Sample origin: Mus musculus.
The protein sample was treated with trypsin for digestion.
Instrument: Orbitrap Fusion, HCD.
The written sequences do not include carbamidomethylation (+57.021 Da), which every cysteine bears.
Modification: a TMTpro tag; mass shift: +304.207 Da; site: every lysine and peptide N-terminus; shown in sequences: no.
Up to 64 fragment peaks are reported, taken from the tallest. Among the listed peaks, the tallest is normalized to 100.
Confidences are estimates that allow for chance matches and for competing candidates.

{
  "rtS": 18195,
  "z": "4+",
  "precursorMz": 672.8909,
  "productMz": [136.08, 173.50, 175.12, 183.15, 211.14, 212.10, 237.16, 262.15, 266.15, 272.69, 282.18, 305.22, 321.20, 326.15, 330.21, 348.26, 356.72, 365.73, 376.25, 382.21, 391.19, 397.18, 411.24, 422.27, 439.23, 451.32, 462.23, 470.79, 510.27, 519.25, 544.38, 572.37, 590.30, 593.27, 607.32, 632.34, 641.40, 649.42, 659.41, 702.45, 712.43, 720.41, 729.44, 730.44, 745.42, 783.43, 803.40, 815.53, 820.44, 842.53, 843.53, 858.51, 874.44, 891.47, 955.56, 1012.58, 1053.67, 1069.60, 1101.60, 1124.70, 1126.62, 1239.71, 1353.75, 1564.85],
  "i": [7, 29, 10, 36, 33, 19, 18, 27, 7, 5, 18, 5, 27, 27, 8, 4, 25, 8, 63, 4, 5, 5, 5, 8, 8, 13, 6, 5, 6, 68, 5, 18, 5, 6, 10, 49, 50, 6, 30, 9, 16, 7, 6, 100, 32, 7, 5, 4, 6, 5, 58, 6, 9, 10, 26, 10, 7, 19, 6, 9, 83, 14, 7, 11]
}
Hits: {"APVSALPLAPNNLGGGPIILGAESR": "99%"}
Modifications: only the fixed ones
Elemental formula: C114[13C]7H203N31[15N]2O35
Precursor error: +1.9 ppm
Explained intensity: 78%
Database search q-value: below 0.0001
Precursor neutral mass: 2687.534 Da
Fragment ions: 175.12 [y1], 183.15 [int LP-28], 211.14 [int LP], 212.10 [int PN], 262.15 [y2], 282.18 [int ALP], 305.22 [whole tag], 326.15 [int PNN], 348.26 [a1], 376.25 [b1], 391.19 [y3], 397.18 [int APNN], 439.23 [int PNNL], 462.23 [y4], 519.25 [y5], 544.38 [a3], 572.37 [b3], 607.32 [int PLAPNN], 632.34 [y6], 641.40 [b4-18], 659.41 [b4], 702.45 [a5], 712.43 [b5-18], 730.44 [b5], 745.42 [y7], 815.53 [a6], 843.53 [b6], 858.51 [y8], 955.56 [y9], 1012.58 [y10], 1053.67 [b8], 1069.60 [y11], 1124.70 [b9], 1126.62 [y12], 1239.71 [y13], 1353.75 [y14], 1564.85 [y16]